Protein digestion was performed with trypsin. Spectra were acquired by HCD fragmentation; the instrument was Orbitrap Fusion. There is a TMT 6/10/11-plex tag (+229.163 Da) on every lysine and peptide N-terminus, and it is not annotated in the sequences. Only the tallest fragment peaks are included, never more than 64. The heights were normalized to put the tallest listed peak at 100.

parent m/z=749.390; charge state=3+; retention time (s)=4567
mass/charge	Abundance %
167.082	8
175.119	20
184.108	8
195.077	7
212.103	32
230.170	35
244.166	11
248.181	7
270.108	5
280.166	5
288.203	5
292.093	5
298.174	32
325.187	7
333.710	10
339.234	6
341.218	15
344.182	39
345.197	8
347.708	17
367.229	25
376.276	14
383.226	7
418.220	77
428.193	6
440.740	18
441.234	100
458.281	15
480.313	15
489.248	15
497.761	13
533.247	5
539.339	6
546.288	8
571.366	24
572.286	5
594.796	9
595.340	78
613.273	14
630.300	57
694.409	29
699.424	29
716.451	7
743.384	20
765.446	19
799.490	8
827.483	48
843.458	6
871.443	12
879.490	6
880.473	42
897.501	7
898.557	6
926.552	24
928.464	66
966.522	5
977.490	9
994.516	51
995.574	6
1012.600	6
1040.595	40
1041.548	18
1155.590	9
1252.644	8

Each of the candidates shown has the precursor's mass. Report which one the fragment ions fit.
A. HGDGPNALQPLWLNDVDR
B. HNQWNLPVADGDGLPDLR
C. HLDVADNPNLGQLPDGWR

C, HLDVADNPNLGQLPDGWR.

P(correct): 0.99
Explained peaks:
b3 595.340
y3 418.220
y8 928.464
y5 630.300
b7 994.516
b6 880.473
whole tag 230.170
int NP 212.103
b3++ 298.174
b4 694.409
b1 367.229
y6 743.384
y1 175.119
b5 765.446
b6++ 440.740
y9 1041.548
b4++ 347.708
b7-NH3++ 489.248
b2 480.313
y5-NH3 613.273
b7++ 497.761
y7 871.443
b9-NH3++ 594.796
b7-NH3 977.490
y10 1155.590
y11 1252.644
int NP-CO 184.108
b8++ 546.288
b5++ 383.226
int PNL 325.187
a1 339.234
a7 966.522
y4 533.247
int PDG 270.108